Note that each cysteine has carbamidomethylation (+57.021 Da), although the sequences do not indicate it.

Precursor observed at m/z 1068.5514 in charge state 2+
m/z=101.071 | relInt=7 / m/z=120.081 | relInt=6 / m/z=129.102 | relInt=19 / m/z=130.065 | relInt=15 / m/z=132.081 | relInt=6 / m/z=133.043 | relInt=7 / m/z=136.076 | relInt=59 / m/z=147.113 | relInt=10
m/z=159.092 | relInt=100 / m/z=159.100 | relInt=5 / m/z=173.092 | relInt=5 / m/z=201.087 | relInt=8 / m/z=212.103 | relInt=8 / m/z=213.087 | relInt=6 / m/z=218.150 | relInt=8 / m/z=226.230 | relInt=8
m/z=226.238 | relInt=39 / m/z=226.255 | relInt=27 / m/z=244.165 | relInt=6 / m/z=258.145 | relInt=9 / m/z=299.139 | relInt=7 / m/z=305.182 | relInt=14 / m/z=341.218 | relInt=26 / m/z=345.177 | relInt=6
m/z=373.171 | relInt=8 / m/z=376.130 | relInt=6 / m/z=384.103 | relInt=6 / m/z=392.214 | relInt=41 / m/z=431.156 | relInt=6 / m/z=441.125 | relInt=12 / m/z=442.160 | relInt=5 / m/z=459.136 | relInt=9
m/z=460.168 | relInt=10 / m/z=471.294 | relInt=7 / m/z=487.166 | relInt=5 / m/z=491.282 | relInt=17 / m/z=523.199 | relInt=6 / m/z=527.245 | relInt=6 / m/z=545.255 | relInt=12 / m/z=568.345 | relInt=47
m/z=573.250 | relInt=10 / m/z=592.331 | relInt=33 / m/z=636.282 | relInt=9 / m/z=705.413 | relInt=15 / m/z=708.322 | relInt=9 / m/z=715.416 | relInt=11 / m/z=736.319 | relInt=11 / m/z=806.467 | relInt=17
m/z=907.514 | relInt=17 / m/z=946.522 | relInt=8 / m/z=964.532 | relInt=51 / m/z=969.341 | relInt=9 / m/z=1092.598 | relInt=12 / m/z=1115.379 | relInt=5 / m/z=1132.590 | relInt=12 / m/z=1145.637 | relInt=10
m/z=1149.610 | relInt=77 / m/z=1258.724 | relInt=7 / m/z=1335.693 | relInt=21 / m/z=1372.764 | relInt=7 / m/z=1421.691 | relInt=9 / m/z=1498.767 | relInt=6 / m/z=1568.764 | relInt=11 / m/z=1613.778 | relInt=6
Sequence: CPAPNLE(-h2o)GGPSVFIFPPNIK
Estimated probability: 40%
Peak annotations: 568.345 [y5], 129.102 [y1-H2O], 715.416 [y6], 1568.764 [b15], 147.113 [y1], 636.282 [b6-NH3], 1421.691 [b14], 1372.764 [y13], 1258.724 [y11], 471.294 [y4], 133.043 [a1], 523.199 [b5-NH3], 120.081 [immonium F]

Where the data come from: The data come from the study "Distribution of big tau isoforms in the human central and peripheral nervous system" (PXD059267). The sample derives from Homo sapiens. Proteins were proteolysed with trypsin. Measured on Orbitrap Exploris 480 (HCD).